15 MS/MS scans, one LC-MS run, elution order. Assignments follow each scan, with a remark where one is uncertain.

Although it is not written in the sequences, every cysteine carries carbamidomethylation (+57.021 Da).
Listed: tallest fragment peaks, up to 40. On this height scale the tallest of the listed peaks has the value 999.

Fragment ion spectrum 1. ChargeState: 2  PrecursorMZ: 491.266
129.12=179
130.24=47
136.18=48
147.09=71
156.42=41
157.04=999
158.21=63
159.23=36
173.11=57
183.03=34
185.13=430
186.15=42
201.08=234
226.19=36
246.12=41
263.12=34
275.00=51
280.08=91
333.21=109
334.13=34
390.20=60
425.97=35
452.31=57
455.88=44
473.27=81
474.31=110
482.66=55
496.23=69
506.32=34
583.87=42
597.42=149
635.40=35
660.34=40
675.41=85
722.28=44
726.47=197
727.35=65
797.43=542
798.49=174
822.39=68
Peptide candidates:
1. ALAETYSVK (almost certain, 99%)
Modified residues: none; Calculated mass: 980.5179 Da; Intensity explained: 67%; Residues the ladder does not order: none
What each peak is:
129.12=179 y1-H2O
130.24=47 unknown
136.18=48 Y immonium
147.09=71 y1
156.42=41 unknown
157.04=999 a2
158.21=63 unknown
159.23=36 unknown
173.11=57 unknown
183.03=34 unknown
185.13=430 b2
186.15=42 unknown
201.08=234 unknown
226.19=36 unknown
246.12=41 y2
263.12=34 unknown
275.00=51 unknown
280.08=91 unknown
333.21=109 y3
334.13=34 unknown
390.20=60 unknown
425.97=35 unknown
452.31=57 unknown
455.88=44 y8++
473.27=81 unknown
474.31=110 unknown
482.66=55 unknown
496.23=69 y4
506.32=34 unknown
583.87=42 unknown
597.42=149 y5
635.40=35 unknown
660.34=40 unknown
675.41=85 unknown
722.28=44 unknown
726.47=197 y6
727.35=65 y6 13C
797.43=542 y7
798.49=174 y7 13C
822.39=68 unknown

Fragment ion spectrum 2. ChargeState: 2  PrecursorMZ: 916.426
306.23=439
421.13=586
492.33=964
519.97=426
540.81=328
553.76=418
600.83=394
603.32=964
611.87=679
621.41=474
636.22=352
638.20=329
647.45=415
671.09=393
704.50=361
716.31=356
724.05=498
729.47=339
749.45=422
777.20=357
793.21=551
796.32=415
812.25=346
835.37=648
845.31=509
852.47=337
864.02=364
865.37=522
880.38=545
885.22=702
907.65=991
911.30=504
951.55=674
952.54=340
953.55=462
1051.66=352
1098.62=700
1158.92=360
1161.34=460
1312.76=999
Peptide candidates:
1. (pyro)-QGHDVTLFASGDSQTSAK (highly likely, 90%)
Modified residues: cyclisation to pyroglutamate on the N-terminus; Calculated mass: 1830.8384 Da; Intensity explained: 36%; Residues the ladder does not order: Q1-H3, T6-L7, S10-D12, S13-K18
What each peak is:
306.23=439 b3
421.13=586 b4
492.33=964 a5
519.97=426 unknown
540.81=328 unknown
553.76=418 unknown
600.83=394 unknown
603.32=964 b6-H2O
611.87=679 unknown
621.41=474 y6
636.22=352 unknown
638.20=329 unknown
647.45=415 unknown
671.09=393 unknown
704.50=361 unknown
716.31=356 unknown
724.05=498 unknown
729.47=339 unknown
749.45=422 unknown
777.20=357 unknown
793.21=551 unknown
796.32=415 unknown
812.25=346 unknown
835.37=648 unknown
845.31=509 unknown
852.47=337 unknown
864.02=364 unknown
865.37=522 unknown
880.38=545 y9
885.22=702 unknown
907.65=991 parent-H2O++
911.30=504 unknown
951.55=674 y10
952.54=340 unknown
953.55=462 unknown
1051.66=352 unknown
1098.62=700 y11
1158.92=360 unknown
1161.34=460 unknown
1312.76=999 y13

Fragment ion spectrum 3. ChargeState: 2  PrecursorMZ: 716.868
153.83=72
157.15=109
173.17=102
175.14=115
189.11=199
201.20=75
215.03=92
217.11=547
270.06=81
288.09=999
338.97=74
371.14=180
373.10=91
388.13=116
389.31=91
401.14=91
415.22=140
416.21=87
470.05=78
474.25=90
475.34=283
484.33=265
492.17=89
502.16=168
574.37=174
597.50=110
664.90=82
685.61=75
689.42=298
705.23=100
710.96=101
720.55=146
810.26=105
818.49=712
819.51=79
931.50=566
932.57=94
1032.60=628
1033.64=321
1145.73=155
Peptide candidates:
1. SEAITIEDVSGGVR (almost certain, 99%)
Modified residues: none; Calculated mass: 1431.7205 Da; Intensity explained: 79%; Residues the ladder does not order: S1-E2, G11-V13
What each peak is:
153.83=72 unknown
157.15=109 y1-H2O
173.17=102 unknown
175.14=115 y1
189.11=199 a2
201.20=75 unknown
215.03=92 unknown
217.11=547 b2
270.06=81 b3-H2O
288.09=999 b3
338.97=74 unknown
371.14=180 y4-NH3
373.10=91 unknown
388.13=116 y4
389.31=91 unknown
401.14=91 b4
415.22=140 unknown
416.21=87 unknown
470.05=78 unknown
474.25=90 a5
475.34=283 y5
484.33=265 b5-H2O
492.17=89 unknown
502.16=168 b5
574.37=174 y6
597.50=110 unknown
664.90=82 unknown
685.61=75 unknown
689.42=298 y7
705.23=100 unknown
710.96=101 unknown
720.55=146 unknown
810.26=105 unknown
818.49=712 y8
819.51=79 y8 13C
931.50=566 y9
932.57=94 y9 13C
1032.60=628 y10
1033.64=321 y10 13C
1145.73=155 y11

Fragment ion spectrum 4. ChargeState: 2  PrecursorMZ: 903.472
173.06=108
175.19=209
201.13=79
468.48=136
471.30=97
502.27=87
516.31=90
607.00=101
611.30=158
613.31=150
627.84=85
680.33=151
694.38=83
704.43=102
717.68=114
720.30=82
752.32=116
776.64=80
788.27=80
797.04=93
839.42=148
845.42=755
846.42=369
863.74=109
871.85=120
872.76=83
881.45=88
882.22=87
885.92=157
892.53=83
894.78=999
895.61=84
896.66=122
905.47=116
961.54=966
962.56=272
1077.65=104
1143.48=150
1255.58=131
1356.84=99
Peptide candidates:
1. GISGQMRDPSLLTFQR (highly likely, 90%)
Modified residues: none; Calculated mass: 1804.9254 Da; Intensity explained: 52%; Residues the ladder does not order: G1-D8, P9-L12, F14-Q15
What each peak is:
173.06=108 unknown
175.19=209 y1
201.13=79 unknown
468.48=136 unknown
471.30=97 unknown
502.27=87 unknown
516.31=90 unknown
607.00=101 unknown
611.30=158 unknown
613.31=150 unknown
627.84=85 unknown
680.33=151 unknown
694.38=83 unknown
704.43=102 unknown
717.68=114 unknown
720.30=82 unknown
752.32=116 unknown
776.64=80 unknown
788.27=80 unknown
797.04=93 unknown
839.42=148 unknown
845.42=755 b8
846.42=369 b8 13C
863.74=109 unknown
871.85=120 unknown
872.76=83 unknown
881.45=88 unknown
882.22=87 unknown
885.92=157 unknown
892.53=83 unknown
894.78=999 parent-H2O++
895.61=84 unknown
896.66=122 unknown
905.47=116 unknown
961.54=966 y8
962.56=272 y8 13C
1077.65=104 unknown
1143.48=150 unknown
1255.58=131 b12
1356.84=99 b13

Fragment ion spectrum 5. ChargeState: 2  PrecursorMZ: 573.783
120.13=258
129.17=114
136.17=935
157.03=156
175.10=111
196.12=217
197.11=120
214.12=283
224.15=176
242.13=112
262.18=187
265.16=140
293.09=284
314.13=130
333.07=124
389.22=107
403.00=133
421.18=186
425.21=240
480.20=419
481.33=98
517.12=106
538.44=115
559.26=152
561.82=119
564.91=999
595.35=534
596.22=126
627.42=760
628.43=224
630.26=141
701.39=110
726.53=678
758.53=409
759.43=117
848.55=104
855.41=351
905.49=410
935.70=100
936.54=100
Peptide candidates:
1. AGYEVFFASR (almost certain, 99%)
Modified residues: none; Calculated mass: 1145.5506 Da; Intensity explained: 59%; Residues the ladder does not order: none
What each peak is:
120.13=258 F immonium
129.17=114 b2
136.17=935 Y immonium
157.03=156 y1-H2O
175.10=111 y1
196.12=217 unknown
197.11=120 unknown
214.12=283 unknown
224.15=176 unknown
242.13=112 unknown
262.18=187 y2
265.16=140 unknown
293.09=284 unknown
314.13=130 y5++
333.07=124 y3
389.22=107 unknown
403.00=133 b4-H2O
421.18=186 b4
425.21=240 unknown
480.20=419 y4
481.33=98 y4 13C
517.12=106 unknown
538.44=115 y9++
559.26=152 unknown
561.82=119 unknown
564.91=999 parent-H2O++
595.35=534 unknown
596.22=126 unknown
627.42=760 y5
628.43=224 y5 13C
630.26=141 unknown
701.39=110 unknown
726.53=678 y6
758.53=409 unknown
759.43=117 unknown
848.55=104 unknown
855.41=351 y7
905.49=410 unknown
935.70=100 unknown
936.54=100 unknown

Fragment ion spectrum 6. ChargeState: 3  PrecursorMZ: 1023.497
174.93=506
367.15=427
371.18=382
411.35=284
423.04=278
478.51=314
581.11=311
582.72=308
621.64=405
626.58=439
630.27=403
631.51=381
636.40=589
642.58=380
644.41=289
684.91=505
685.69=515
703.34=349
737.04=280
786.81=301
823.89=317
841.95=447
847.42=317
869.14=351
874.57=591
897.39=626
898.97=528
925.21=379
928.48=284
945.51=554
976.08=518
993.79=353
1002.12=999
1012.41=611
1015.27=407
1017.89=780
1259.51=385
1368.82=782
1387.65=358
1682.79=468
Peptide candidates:
1. ATERDDADAAQDQPTDGPLLDLTDAAVKR (about even, 60%)
What each peak is:
174.93=506 y1
367.15=427 unknown
371.18=382 unknown
411.35=284 unknown
423.04=278 unknown
478.51=314 unknown
581.11=311 unknown
582.72=308 unknown
621.64=405 unknown
626.58=439 unknown
630.27=403 b12++
631.51=381 unknown
636.40=589 unknown
642.58=380 y18+++
644.41=289 unknown
684.91=505 unknown
685.69=515 unknown
703.34=349 unknown
737.04=280 unknown
786.81=301 unknown
823.89=317 unknown
841.95=447 y16++ or b16-H2O++
847.42=317 unknown
869.14=351 unknown
874.57=591 b8
897.39=626 unknown
898.97=528 unknown
925.21=379 unknown
928.48=284 unknown
945.51=554 b9
976.08=518 unknown
993.79=353 unknown
1002.12=999 unknown
1012.41=611 unknown
1015.27=407 unknown
1017.89=780 parent-H2O+++
1259.51=385 b12
1368.82=782 y13
1387.65=358 b13
1682.79=468 unknown

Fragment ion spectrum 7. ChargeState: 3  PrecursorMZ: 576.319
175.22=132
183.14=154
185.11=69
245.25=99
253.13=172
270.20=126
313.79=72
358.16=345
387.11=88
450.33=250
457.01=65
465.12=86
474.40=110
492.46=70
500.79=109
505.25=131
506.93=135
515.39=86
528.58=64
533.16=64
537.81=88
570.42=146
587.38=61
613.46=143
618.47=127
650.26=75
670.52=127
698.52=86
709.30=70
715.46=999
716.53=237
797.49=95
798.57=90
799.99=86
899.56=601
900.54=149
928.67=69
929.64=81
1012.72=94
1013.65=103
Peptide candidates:
1. LRPFVGNDLPICVAR (almost certain, 99%)
Modified residues: only the fixed ones; Calculated mass: 1725.9348 Da; Intensity explained: 67%; Residues the ladder does not order: L1-R2, P3-V5, N7-D8, C12-A14
What each peak is:
175.22=132 y1
183.14=154 unknown
185.11=69 unknown
245.25=99 unknown
253.13=172 y4++ or b2-NH3
270.20=126 b2
313.79=72 unknown
358.16=345 y6++
387.11=88 unknown
450.33=250 b8++
457.01=65 unknown
465.12=86 unknown
474.40=110 unknown
492.46=70 unknown
500.79=109 unknown
505.25=131 y4
506.93=135 b9++
515.39=86 unknown
528.58=64 unknown
533.16=64 unknown
537.81=88 unknown
570.42=146 parent-H2O+++
587.38=61 unknown
613.46=143 b5
618.47=127 y5
650.26=75 unknown
670.52=127 b6
698.52=86 y6-NH3
709.30=70 unknown
715.46=999 y6
716.53=237 y6 13C
797.49=95 unknown
798.57=90 unknown
799.99=86 unknown
899.56=601 b8
900.54=149 b8 13C
928.67=69 unknown
929.64=81 unknown
1012.72=94 b9
1013.65=103 unknown

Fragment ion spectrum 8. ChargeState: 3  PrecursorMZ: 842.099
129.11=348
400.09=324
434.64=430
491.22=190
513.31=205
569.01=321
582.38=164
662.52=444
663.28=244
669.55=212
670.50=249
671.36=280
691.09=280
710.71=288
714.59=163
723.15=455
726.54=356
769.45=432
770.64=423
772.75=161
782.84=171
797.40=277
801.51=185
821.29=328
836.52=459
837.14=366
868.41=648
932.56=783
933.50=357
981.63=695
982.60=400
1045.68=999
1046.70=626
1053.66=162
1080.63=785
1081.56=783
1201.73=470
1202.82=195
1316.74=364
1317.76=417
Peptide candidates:
1. (pyro)-QRGQESQALVKDGVLYVTGSYSR (almost certain, 99%)
Modified residues: cyclisation to pyroglutamate on the N-terminus; Calculated mass: 2523.2718 Da; Intensity explained: 65%; Residues the ladder does not order: Q1-E5, T18-R23
What each peak is:
129.11=348 unknown
400.09=324 unknown
434.64=430 b8++
491.22=190 b9++
513.31=205 unknown
569.01=321 unknown
582.38=164 b5
662.52=444 b12++
663.28=244 unknown
669.55=212 b6
670.50=249 y6
671.36=280 unknown
691.09=280 b13++
710.71=288 unknown
714.59=163 unknown
723.15=455 y13++
726.54=356 unknown
769.45=432 y7
770.64=423 unknown
772.75=161 y14++
782.84=171 unknown
797.40=277 b7
801.51=185 unknown
821.29=328 unknown
836.52=459 parent-H2O+++
837.14=366 unknown
868.41=648 b8
932.56=783 y8
933.50=357 y8 13C
981.63=695 b9
982.60=400 b9 13C
1045.68=999 y9
1046.70=626 y9 13C
1053.66=162 unknown
1080.63=785 b10
1081.56=783 unknown
1201.73=470 y11
1202.82=195 y11 13C
1316.74=364 y12
1317.76=417 unknown

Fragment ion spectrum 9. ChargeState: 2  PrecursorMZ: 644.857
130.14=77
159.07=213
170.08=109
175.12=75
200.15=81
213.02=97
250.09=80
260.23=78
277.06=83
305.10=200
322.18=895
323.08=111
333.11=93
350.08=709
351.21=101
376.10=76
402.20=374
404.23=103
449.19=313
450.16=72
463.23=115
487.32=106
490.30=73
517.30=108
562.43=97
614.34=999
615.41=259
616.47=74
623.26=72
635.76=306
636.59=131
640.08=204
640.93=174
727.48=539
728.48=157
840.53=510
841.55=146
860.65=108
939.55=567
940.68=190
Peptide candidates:
1. WYVILPDGLGR (almost certain, 99%)
Modified residues: none; Calculated mass: 1287.6976 Da; Intensity explained: 74%; Residues the ladder does not order: W1-Y2, G8-G10
What each peak is:
130.14=77 unknown
159.07=213 unknown
170.08=109 unknown
175.12=75 y1
200.15=81 unknown
213.02=97 unknown
250.09=80 y5-H2O++
260.23=78 unknown
277.06=83 unknown
305.10=200 unknown
322.18=895 a2
323.08=111 unknown
333.11=93 b2-NH3
350.08=709 b2
351.21=101 b2 13C
376.10=76 unknown
402.20=374 y4
404.23=103 unknown
449.19=313 b3
450.16=72 b3 13C
463.23=115 unknown
487.32=106 unknown
490.30=73 unknown
517.30=108 y5
562.43=97 b4
614.34=999 y6
615.41=259 y6 13C
616.47=74 unknown
623.26=72 unknown
635.76=306 parent-H2O++
636.59=131 unknown
640.08=204 unknown
640.93=174 unknown
727.48=539 y7
728.48=157 y7 13C
840.53=510 y8
841.55=146 y8 13C
860.65=108 unknown
939.55=567 y9
940.68=190 y9 13C

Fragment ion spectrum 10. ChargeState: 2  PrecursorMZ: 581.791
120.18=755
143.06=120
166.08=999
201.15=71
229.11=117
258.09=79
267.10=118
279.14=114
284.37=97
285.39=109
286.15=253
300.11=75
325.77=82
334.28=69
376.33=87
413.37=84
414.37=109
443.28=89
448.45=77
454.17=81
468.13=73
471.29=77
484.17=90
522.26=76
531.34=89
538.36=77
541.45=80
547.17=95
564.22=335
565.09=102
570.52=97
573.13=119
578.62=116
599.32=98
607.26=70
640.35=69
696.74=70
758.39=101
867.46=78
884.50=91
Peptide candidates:
1. LDANGQIDGLF (almost certain, 99%)
Modified residues: none; Calculated mass: 1161.5666 Da; Intensity explained: 54%; Species: Methylorubrum extorquens; Residues the ladder does not order: L1-D2, N4-G5, I7-G9
What each peak is:
120.18=755 F immonium
143.06=120 unknown
166.08=999 y1
201.15=71 a2
229.11=117 b2
258.09=79 unknown
267.10=118 unknown
279.14=114 y2
284.37=97 unknown
285.39=109 unknown
286.15=253 unknown
300.11=75 b3
325.77=82 unknown
334.28=69 unknown
376.33=87 unknown
413.37=84 unknown
414.37=109 unknown
443.28=89 unknown
448.45=77 unknown
454.17=81 b5-NH3
468.13=73 unknown
471.29=77 b5
484.17=90 unknown
522.26=76 unknown
531.34=89 unknown
538.36=77 unknown
541.45=80 unknown
547.17=95 unknown
564.22=335 y5
565.09=102 y5 13C
570.52=97 unknown
573.13=119 unknown
578.62=116 unknown
599.32=98 b6
607.26=70 unknown
640.35=69 unknown
696.74=70 unknown
758.39=101 unknown
867.46=78 b9-NH3
884.50=91 b9

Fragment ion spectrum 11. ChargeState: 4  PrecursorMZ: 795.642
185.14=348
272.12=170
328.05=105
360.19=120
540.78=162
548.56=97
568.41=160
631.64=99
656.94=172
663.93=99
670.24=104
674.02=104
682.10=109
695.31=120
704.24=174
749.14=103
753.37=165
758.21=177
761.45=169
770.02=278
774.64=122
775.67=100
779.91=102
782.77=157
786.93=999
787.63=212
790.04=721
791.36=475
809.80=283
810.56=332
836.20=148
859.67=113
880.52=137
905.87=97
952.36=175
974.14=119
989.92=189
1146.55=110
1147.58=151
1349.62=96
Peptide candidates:
1. VIDVARECGYLDGLPDFLSAESYSHIPR (highly likely, 90%)
Modified residues: only the fixed ones; Calculated mass: 3178.5393 Da; Intensity explained: 25%; Residues the ladder does not order: V1-I2, D3-L14, D16-L18, S19-E21, S22-I26, P27-R28
What each peak is:
185.14=348 a2
272.12=170 y2
328.05=105 b3 or b6++
360.19=120 unknown
540.78=162 unknown
548.56=97 unknown
568.41=160 unknown
631.64=99 unknown
656.94=172 unknown
663.93=99 unknown
670.24=104 unknown
674.02=104 unknown
682.10=109 unknown
695.31=120 unknown
704.24=174 unknown
749.14=103 unknown
753.37=165 unknown
758.21=177 unknown
761.45=169 y13++
770.02=278 unknown
774.64=122 unknown
775.67=100 unknown
779.91=102 unknown
782.77=157 unknown
786.93=999 unknown
787.63=212 unknown
790.04=721 unknown
791.36=475 parent-H2O++++
809.80=283 y14++
810.56=332 unknown
836.20=148 unknown
859.67=113 y7
880.52=137 unknown
905.87=97 unknown
952.36=175 unknown
974.14=119 unknown
989.92=189 y26+++
1146.55=110 y10
1147.58=151 unknown
1349.62=96 unknown

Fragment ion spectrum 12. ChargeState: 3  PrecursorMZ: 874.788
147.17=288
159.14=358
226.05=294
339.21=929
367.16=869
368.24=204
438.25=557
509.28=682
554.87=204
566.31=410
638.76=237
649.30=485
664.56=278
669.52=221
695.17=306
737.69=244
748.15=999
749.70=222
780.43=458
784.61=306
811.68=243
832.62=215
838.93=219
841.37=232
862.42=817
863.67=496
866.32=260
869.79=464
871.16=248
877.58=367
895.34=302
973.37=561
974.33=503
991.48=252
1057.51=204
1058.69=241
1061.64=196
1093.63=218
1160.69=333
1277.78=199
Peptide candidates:
1. (pyro)-QAAIAAGIPEKATAWGLNQVCGSGLR (highly likely, 90%)
Modified residues: cyclisation to pyroglutamate on the N-terminus; Calculated mass: 2621.3384 Da; Intensity explained: 38%; Residues the ladder does not order: Q1-I4, I8-A14, G16-V20, C21-R26
What each peak is:
147.17=288 unknown
159.14=358 W immonium
226.05=294 a3
339.21=929 a4
367.16=869 b4
368.24=204 b4 13C
438.25=557 b5
509.28=682 b6
554.87=204 unknown
566.31=410 b7
638.76=237 b14++
649.30=485 y6
664.56=278 unknown
669.52=221 unknown
695.17=306 unknown
737.69=244 unknown
748.15=999 unknown
749.70=222 unknown
780.43=458 unknown
784.61=306 unknown
811.68=243 unknown
832.62=215 unknown
838.93=219 unknown
841.37=232 unknown
862.42=817 unknown
863.67=496 unknown
866.32=260 unknown
869.79=464 unknown
871.16=248 unknown
877.58=367 unknown
895.34=302 unknown
973.37=561 unknown
974.33=503 unknown
991.48=252 unknown
1057.51=204 y20++
1058.69=241 b21-H2O++
1061.64=196 unknown
1093.63=218 unknown
1160.69=333 y11
1277.78=199 unknown

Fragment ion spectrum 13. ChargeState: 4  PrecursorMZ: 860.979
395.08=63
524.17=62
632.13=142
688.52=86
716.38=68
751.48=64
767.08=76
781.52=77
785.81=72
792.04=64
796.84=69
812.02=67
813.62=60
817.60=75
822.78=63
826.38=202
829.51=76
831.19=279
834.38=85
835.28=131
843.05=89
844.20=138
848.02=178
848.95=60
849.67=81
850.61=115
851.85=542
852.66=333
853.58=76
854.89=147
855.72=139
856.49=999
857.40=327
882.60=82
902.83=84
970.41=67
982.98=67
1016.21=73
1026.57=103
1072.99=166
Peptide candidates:
1. LETEIDALNANIPPLKSFVLPGGSAAAAALHLAR (about even, 60%)
What each peak is:
395.08=63 unknown
524.17=62 unknown
632.13=142 y14++
688.52=86 y15++
716.38=68 unknown
751.48=64 y7
767.08=76 unknown
781.52=77 unknown
785.81=72 unknown
792.04=64 unknown
796.84=69 unknown
812.02=67 unknown
813.62=60 unknown
817.60=75 unknown
822.78=63 unknown
826.38=202 unknown
829.51=76 unknown
831.19=279 unknown
834.38=85 unknown
835.28=131 unknown
843.05=89 unknown
844.20=138 unknown
848.02=178 unknown
848.95=60 unknown
849.67=81 unknown
850.61=115 unknown
851.85=542 unknown
852.66=333 unknown
853.58=76 unknown
854.89=147 y18++
855.72=139 unknown
856.49=999 parent-H2O++++
857.40=327 unknown
882.60=82 unknown
902.83=84 unknown
970.41=67 unknown
982.98=67 unknown
1016.21=73 unknown
1026.57=103 unknown
1072.99=166 y22++

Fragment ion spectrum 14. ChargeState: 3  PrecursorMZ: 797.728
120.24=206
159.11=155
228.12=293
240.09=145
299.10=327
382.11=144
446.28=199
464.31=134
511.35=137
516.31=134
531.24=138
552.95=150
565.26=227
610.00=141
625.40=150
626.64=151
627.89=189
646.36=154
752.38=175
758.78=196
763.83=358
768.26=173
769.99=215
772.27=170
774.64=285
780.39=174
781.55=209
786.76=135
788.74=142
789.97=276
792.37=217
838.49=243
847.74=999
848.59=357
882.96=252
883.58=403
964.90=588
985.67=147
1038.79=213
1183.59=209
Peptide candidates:
1. TGSAFYAPAASAIAMAESYLRDK (highly likely, 90%)
Modified residues: none; Calculated mass: 2390.1576 Da; Intensity explained: 49%; Species: Methylorubrum extorquens; Residues the ladder does not order: T1-G2, S3-F5, P8-A9, A10-I13, A14-E17, S18-Y19, L20-K23
What each peak is:
120.24=206 F immonium
159.11=155 b2
228.12=293 b3-H2O
240.09=145 unknown
299.10=327 b4-H2O
382.11=144 unknown
446.28=199 b5-H2O
464.31=134 b5
511.35=137 unknown
516.31=134 unknown
531.24=138 y4
552.95=150 unknown
565.26=227 unknown
610.00=141 unknown
625.40=150 unknown
626.64=151 unknown
627.89=189 unknown
646.36=154 unknown
752.38=175 unknown
758.78=196 unknown
763.83=358 y14++
768.26=173 unknown
769.99=215 unknown
772.27=170 unknown
774.64=285 unknown
780.39=174 unknown
781.55=209 y6
786.76=135 unknown
788.74=142 unknown
789.97=276 y15-H2O++
792.37=217 unknown
838.49=243 y16-H2O++ or a9
847.74=999 y16++
848.59=357 unknown
882.96=252 y17++
883.58=403 unknown
964.90=588 y18++
985.67=147 unknown
1038.79=213 unknown
1183.59=209 y10

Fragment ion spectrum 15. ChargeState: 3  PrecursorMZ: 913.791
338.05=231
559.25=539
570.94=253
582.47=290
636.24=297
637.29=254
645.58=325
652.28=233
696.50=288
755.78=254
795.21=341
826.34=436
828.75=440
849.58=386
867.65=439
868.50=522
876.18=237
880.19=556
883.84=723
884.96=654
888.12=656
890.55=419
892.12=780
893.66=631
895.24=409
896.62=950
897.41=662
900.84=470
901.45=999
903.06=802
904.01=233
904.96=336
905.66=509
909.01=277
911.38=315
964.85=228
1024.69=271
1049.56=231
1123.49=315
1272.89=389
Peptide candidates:
1. EHAPDAFVICITNPLDAMVWALQK (highly likely, 90%)
Modified residues: only the fixed ones; Calculated mass: 2738.3560 Da; Intensity explained: 6%; Species: Methylorubrum extorquens; Residues the ladder does not order: E1-A3, P4-C10, I11-N13, P14-V19, W20-K24
What each peak is:
338.05=231 b3
559.25=539 unknown
570.94=253 b10++
582.47=290 unknown
636.24=297 y11++
637.29=254 unknown
645.58=325 y5
652.28=233 unknown
696.50=288 unknown
755.78=254 unknown
795.21=341 unknown
826.34=436 unknown
828.75=440 unknown
849.58=386 unknown
867.65=439 unknown
868.50=522 unknown
876.18=237 unknown
880.19=556 unknown
883.84=723 unknown
884.96=654 unknown
888.12=656 unknown
890.55=419 unknown
892.12=780 unknown
893.66=631 unknown
895.24=409 unknown
896.62=950 unknown
897.41=662 unknown
900.84=470 unknown
901.45=999 unknown
903.06=802 unknown
904.01=233 unknown
904.96=336 unknown
905.66=509 unknown
909.01=277 unknown
911.38=315 unknown
964.85=228 unknown
1024.69=271 unknown
1049.56=231 unknown
1123.49=315 unknown
1272.89=389 unknown

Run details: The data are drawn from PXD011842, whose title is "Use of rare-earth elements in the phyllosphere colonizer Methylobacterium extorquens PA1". Species of origin: Methylorubrum extorquens PA1. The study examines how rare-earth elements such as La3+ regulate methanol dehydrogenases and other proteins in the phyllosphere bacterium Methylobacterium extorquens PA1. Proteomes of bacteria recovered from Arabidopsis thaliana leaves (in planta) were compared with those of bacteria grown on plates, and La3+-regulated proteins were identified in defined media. Conditions of this sample: strain: PA1; material: bacterial cells; setting: in planta (Arabidopsis thaliana phyllosphere). Enzyme used for proteolysis: trypsin. Peptides were fragmented with HCD and the spectra were recorded on Orbitrap Fusion. The fragment scans are low resolution (about ±0.5 m/z).